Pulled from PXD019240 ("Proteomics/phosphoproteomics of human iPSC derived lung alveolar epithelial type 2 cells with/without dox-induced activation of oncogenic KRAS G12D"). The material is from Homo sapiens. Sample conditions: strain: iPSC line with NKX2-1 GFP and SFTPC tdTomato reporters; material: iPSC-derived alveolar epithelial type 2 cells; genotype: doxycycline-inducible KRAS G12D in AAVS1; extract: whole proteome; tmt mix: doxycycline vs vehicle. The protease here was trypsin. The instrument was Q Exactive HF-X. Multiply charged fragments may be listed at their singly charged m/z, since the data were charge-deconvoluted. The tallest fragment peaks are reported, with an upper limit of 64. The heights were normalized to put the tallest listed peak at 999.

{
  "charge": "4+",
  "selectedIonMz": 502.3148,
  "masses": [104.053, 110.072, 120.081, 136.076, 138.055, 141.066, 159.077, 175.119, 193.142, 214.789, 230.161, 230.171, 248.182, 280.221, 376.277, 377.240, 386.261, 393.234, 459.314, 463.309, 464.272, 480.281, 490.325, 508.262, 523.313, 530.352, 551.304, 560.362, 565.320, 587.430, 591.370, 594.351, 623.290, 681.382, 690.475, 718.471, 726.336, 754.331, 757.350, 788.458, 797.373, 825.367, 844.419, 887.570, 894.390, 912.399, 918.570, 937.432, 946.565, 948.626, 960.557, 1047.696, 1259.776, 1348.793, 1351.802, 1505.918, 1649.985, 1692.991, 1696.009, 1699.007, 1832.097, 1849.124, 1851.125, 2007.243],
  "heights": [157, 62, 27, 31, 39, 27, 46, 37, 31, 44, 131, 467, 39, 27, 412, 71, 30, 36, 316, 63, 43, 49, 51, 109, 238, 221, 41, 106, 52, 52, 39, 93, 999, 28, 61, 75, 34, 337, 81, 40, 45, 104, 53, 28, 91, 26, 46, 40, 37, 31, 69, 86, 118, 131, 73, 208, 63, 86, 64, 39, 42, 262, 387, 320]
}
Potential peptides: {"(+229.16)-FITRPDVK(+229.16)QSK(+229.16)": "probable, 90%"}
Mods: a TMT 6/10/11-plex tag on the N-terminus, a TMT 6/10/11-plex tag on K8 and a TMT 6/10/11-plex tag on K11
Bonds covered: 8 of 10
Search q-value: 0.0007
Protein: Tubulin-specific chaperone D (TBCD, Q9BTW9)
Position in protein: 214-224
Taxon: Homo sapiens
Precursor neutral mass: 2005.230 Da
Ion assignments: [(120.081, "imm F"), (230.171, "cleaved tag"), (376.277, "y1"), (377.240, "b1"), (463.309, "y2"), (480.281, "b6^2"), (490.325, "b2"), (591.370, "b3"), (948.626, "y4"), (1047.696, "y5"), (1259.776, "y7")]